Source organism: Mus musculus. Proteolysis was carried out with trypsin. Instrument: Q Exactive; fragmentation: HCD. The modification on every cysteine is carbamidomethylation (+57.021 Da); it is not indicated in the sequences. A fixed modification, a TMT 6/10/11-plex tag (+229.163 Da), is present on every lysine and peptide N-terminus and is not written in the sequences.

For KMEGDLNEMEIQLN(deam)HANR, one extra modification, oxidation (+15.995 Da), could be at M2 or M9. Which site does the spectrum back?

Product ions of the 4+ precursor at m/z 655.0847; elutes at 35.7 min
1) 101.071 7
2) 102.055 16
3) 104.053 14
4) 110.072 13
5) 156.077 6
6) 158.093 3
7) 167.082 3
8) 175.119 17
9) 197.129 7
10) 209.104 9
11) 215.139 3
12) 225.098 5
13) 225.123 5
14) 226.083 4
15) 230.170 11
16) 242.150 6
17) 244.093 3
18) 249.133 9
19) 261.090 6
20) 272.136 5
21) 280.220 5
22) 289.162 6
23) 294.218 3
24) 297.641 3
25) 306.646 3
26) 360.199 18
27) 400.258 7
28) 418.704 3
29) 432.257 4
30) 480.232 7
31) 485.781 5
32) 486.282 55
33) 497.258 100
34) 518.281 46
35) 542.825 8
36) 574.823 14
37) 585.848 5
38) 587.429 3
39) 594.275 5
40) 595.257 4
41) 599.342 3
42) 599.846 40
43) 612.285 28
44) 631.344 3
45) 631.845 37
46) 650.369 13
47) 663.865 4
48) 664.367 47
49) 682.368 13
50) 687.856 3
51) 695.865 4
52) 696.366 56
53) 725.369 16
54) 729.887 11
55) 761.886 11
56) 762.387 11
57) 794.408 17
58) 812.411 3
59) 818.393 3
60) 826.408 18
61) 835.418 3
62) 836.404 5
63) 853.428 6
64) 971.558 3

With the modification at M2, the peptide reads KM(ox)EGDLNEMEIQLN(deam)HANR. Agreement with b5^2+ at 518.281, b7^2+ at 631.845 and b8^2+ at 696.366 is found for M2 but not for M9.

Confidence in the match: confident
Assigned peaks: 101.071 immonium Q; 102.055 immonium E; 104.053 immonium M; 110.072 immonium H; 158.093 y1-NH3; 175.119 y1; 209.104 int HA; 226.083 int NE-H2O; 230.170 intact tag; 242.150 int IQ; 244.093 int NE; 249.133 y4^2+; 261.090 int EM; 272.136 y2-NH3; 289.162 y2; 294.218 b1^2+; 306.646 y5^2+; 360.199 y3; 418.704 y7-NH3^2+; 432.257 b3^2+; 480.232 y4-NH3; 497.258 y4; 518.281 b5^2+; 574.823 b6^2+; 587.429 b1; 595.257 y5-NH3; 612.285 y5; 631.845 b7^2+; 687.856 b8-NH3^2+; 696.366 b8^2+; 725.369 y6; 761.886 b9^2+; 762.387 b9^2+ M+1; 826.408 b10^2+; 836.404 y7-NH3; 853.428 y7; 971.558 b5-CH4SO